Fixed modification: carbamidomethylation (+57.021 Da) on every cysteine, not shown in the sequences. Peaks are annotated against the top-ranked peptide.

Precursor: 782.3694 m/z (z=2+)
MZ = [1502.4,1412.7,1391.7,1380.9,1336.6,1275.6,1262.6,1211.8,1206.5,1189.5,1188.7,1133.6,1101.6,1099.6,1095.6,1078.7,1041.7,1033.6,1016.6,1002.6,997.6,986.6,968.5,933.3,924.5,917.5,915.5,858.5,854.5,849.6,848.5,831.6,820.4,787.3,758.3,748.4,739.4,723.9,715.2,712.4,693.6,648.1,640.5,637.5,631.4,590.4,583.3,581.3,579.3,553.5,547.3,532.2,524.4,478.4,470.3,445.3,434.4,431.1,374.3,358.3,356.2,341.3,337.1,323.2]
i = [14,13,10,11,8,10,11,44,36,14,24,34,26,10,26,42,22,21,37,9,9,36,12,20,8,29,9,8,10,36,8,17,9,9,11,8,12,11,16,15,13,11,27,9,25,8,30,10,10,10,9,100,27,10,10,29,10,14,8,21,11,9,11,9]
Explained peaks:
y8+	849.6
b10+	1206.5
y9+	986.6
y10+	1133.6
y4+	445.3
b9-H2O+	1101.6
y6+	631.4
y3+	358.3
b7+	933.3
b5+	715.2
b3+	431.1
y9-H2O+	968.5
y11+	1262.6
a11+	1275.6
b7-H2O+	915.5
Leading candidate: (ac)-MQEFHAFSVSPNK
P(correct): 0.99
Not ruled out: none
Chemical formula: C70H102N18O21S
Calculated monoisotopic mass: 1562.7188 Da
Matched intensity: 29%
Bonds covered: 7 of 12
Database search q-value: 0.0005
Neutral mass: 1562.724 Da
Order not fixed by the main ion series: M1-Q2, A6-F7, S8-V9, P11-K13

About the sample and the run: The sample was prepared from Leishmania donovani. Deep proteome profiling of Leishmania donovani HU3 promastigotes used for proteogenomic re-annotation of the genome, including new protein-coding genes, N-terminal extensions and post-translational modifications. A single cultured sample was digested by different procedures (S-Trap or in-gel, trypsin or chymotrypsin) and analysed by LC-MS/MS; there are no experimental groups. The sample: strain: HU3; material: promastigote cells; time: mid-logarithmic growth phase; medium: RPMI with 10% fetal bovine serum and hemin. Proteins were digested with trypsin. Acquisition instrument: LTQ Orbitrap Velos. Fragment masses are of low resolution, good to about 0.5 m/z.